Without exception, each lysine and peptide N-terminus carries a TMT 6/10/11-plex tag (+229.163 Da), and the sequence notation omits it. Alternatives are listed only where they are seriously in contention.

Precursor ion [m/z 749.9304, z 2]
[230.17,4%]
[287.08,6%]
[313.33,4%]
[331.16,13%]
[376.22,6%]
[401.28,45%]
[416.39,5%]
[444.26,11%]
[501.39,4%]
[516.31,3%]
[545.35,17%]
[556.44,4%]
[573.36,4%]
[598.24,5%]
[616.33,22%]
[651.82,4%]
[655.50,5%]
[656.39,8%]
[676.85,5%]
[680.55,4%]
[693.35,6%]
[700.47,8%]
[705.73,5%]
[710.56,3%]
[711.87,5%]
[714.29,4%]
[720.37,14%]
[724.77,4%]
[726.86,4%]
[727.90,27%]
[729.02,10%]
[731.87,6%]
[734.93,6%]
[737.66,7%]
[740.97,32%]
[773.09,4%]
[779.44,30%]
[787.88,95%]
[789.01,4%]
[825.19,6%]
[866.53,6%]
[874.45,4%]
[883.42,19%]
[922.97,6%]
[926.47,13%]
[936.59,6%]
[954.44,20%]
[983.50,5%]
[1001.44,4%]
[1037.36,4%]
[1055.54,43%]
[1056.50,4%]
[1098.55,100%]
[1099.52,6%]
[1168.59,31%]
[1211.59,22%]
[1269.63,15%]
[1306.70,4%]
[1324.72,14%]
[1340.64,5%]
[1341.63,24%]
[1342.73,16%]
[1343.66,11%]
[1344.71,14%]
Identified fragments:
mz,ion
1098.55,b8+
401.28,y3+
1055.54,y9+
740.97,precursor-H2O++
1168.59,y10+
779.44,b5+
616.33,b4+
1211.59,b9+
954.44,y8+
883.42,y7+
545.35,b3+
1324.72,b10+
720.37,y6+
926.47,b6+
331.16,b1+
444.26,b2+
936.59,y8-H2O+
1099.52,b8+ 13C
983.50,b7+
416.39,a2+
573.36,y5+
1056.50,y9+ 13C
1306.70,b10-H2O+
516.31,y4+
Shortlist: {"TITAYFGDLIR": "99%"}
Modifications: only the fixed ones; Molecular formula: C67[13C]4H112N15[15N]O19; Error: +4.6 ppm; Cleavages seen: 10 of 10; Stretches of unproven order: none

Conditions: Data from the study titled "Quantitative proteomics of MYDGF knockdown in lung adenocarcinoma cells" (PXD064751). The sample originates from Homo sapiens. Protein in TEABC, TCEP reduction, MMTS alkylation, trypsin digestion, TMT 6-plex labelling and pooling; SCX fractionation then nano reversed-phase C18 LC-MS/MS on an Orbitrap Fusion Lumos. Digested with trypsin. Which instrument and fragmentation? Orbitrap Fusion Lumos and CID. The fragment scans are low resolution (about ±0.5 m/z).